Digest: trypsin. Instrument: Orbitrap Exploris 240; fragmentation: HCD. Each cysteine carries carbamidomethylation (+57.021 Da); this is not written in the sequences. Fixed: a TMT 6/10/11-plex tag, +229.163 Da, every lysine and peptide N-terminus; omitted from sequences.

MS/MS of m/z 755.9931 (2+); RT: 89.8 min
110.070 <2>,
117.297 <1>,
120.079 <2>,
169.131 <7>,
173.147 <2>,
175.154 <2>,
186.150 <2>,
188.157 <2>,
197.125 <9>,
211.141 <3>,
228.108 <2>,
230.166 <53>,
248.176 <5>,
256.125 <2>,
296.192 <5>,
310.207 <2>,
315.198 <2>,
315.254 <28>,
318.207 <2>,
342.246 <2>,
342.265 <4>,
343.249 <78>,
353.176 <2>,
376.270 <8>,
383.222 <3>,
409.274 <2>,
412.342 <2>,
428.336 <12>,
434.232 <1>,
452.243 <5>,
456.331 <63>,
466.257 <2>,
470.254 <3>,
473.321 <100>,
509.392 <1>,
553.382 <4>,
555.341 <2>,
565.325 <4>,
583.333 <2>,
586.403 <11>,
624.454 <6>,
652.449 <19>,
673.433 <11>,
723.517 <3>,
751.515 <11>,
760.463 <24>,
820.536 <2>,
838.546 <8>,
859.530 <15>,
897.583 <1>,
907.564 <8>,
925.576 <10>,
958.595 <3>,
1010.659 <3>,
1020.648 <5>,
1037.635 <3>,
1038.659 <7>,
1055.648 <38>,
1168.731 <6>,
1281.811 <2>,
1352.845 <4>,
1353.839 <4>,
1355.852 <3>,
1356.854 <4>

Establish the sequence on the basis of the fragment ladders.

The neutral mass is 1509.972 Da for the 2+ precursor at m/z 755.9931.

y series read C-terminus first; origin at water plus a proton (19.018):
y1 376.270: +357.252 = K(+229.16)
y2 473.321: +97.051 = P
y3 586.403: +113.082 = L/I
y4 673.433: +87.030 = S
y5 760.463: +87.030 = S
y6 859.530: +99.067 = V
y7 958.595: +99.065 = V
y8 1055.648: +97.053 = P
y9 1168.731: +113.083 = L/I
What is left from the last y ion to MH+: 342.25 = L/I with the terminal +229.16

b ions in order from the N-terminus, measured from a proton (1.007):
b1 343.249: +342.242 = L/I with the terminal +229.16
b2 456.331: +113.082 = L/I
b3 553.382: +97.051 = P
b4 652.449: +99.067 = V
b5 751.515: +99.066 = V
b6 838.546: +87.031 = S
b7 925.576: +87.030 = S
b8 1038.659: +113.083 = L/I
MH+ - H2O - last b ion: 454.31 = a gap (could be K(+229.16) + P, in either order)

So the match is LLPVVSSLPK, and its mass works out to 1509.990 Da. These steps cannot tell L from I.

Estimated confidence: near certain, 99%
Annotation: 169.131 is int. PV-CO | 197.125 is int. PV | 211.141 is int. LP | 230.166 is tag ion | 296.192 is int. PVV | 310.207 is int. LPV | 315.254 is a1 | 343.249 is b1 | 376.270 is y1 | 383.222 is int. PVVS | 409.274 is int. LPVV | 428.336 is a2 | 456.331 is b2 | 470.254 is int. PVVSS | 473.321 is y2 | 553.382 is b3 | 583.333 is int. PVVSSL | 586.403 is y3 | 624.454 is a4 | 652.449 is b4 | 673.433 is y4 | 723.517 is a5 | 751.515 is b5 | 760.463 is y5 | 820.536 is b6-H2O | 838.546 is b6 | 859.530 is y6 | 897.583 is a7 | 907.564 is b7-H2O | 925.576 is b7 | 958.595 is y7 | 1010.659 is a8 | 1020.648 is b8-H2O | 1037.635 is y8-H2O | 1038.659 is b8 | 1055.648 is y8 | 1168.731 is y9